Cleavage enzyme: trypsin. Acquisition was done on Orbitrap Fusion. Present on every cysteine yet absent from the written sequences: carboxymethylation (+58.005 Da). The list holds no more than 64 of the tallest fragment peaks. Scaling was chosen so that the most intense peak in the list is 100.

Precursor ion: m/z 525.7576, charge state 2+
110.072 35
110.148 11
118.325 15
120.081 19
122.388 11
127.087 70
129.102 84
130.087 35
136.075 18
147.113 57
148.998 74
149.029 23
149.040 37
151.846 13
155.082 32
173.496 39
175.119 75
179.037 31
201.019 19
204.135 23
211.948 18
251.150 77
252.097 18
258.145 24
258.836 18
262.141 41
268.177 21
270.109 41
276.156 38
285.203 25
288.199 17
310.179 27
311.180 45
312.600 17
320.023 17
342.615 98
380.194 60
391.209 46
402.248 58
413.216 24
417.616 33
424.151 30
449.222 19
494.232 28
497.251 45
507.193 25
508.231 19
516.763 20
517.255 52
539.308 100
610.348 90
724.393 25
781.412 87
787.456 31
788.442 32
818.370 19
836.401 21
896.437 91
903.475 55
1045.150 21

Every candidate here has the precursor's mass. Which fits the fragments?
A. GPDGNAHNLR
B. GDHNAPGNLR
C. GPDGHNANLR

Answer: A
Matched b and y ions by option: 12 for A, 5 for B and 10 for C.

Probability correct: 99%
Peak annotations:
mz,ion
175.119,y1
288.199,y2
402.248,y3
539.308,y4
610.348,y5
724.393,y6
781.412,y7
391.209,y7^2+
896.437,y8
497.251,y9^2+
155.082,b2
270.109,b3
252.097,b3-H2O
424.151,b5-NH3
127.087,a2
516.763,parent-H2O^2+
517.255,parent-NH3^2+
110.072,imm. H